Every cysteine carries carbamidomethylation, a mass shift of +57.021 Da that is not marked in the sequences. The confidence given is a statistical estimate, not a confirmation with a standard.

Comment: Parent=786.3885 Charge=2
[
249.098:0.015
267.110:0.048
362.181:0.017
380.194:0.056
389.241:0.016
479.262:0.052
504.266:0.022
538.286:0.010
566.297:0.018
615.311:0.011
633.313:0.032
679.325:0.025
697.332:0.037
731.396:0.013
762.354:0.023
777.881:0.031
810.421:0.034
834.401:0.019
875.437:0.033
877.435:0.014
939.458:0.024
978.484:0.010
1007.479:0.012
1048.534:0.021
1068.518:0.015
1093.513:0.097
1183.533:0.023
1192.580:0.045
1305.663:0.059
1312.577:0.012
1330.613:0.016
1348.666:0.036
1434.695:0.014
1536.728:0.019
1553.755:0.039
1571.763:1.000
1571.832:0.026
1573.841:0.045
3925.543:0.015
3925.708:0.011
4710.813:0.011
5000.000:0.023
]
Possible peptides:
- HELVSMLEEDELK [99%]
Formula: C67H110N16O25S | Monoisotopic mass: 1570.7549 Da | Precursor mass error: +4.8 ppm | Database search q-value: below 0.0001 | Protein match: ADP-ribosylation factor-like protein 1 (BJG266_LOCUS20385, A0A818W486) | Location: 104-116 | Measured neutral mass: 1570.762 Da | Order not fixed by the main ion series: L12-K13
Fragment assignments:
- precursor, 1571.76
- y9, 1093.51
- y11, 1305.66
- b3, 380.19
- b4, 479.26
- b2, 267.11
- y10, 1192.58
- b6, 697.33
- b7, 810.42
- y7, 875.44
- y5, 633.31
- precursor-17^2, 777.88
- b6-18, 679.33
- b8, 939.46
- y6, 762.35
- b10, 1183.53
- y4, 504.27
- b5, 566.30
- b3-18, 362.18
- y3, 389.24
- b2-18, 249.10
- y12, 1434.70
- b11, 1312.58

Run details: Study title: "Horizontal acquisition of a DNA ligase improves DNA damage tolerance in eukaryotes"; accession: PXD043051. Derived from Adineta vaga. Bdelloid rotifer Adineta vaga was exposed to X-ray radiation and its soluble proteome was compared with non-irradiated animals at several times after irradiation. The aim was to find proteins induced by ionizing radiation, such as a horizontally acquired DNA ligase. Protease for the digest: trypsin. Which instrument? timsTOF Pro.